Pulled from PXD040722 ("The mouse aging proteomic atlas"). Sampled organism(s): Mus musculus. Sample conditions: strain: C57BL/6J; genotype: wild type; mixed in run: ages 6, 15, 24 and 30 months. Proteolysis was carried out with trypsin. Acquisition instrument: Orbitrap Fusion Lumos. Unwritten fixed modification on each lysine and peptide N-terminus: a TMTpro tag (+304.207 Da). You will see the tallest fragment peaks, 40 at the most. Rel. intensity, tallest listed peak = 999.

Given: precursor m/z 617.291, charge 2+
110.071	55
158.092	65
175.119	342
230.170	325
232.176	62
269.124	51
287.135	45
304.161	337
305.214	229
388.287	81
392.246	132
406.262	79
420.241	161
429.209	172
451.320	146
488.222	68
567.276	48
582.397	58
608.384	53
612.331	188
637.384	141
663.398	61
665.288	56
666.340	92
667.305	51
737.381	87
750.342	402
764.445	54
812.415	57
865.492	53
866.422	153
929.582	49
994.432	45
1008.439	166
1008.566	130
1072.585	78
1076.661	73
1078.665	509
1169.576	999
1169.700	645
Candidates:
- DM(ox)YAEER | near certain
Elemental formula: C45[13C]7H81N11[15N]2O19S
Monoisotopic mass: 1232.5668 Da
Cleavages seen: 4 of 6
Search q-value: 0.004
Protein's organism: Mus musculus
Order not shown by the fragments: Y3-E5
Fragment matches: y1-NH3 at 158.092; y1 at 175.119; y2-NH3 at 287.135; y2 at 304.161; intact tag at 305.214; a1 at 392.246; b1 at 420.241; b2 at 567.276; b3-CH4SO at 666.340; y5 at 667.305; b4-CH4SO at 737.381; y6-CH4SO at 750.342; b5-CH4SO at 866.422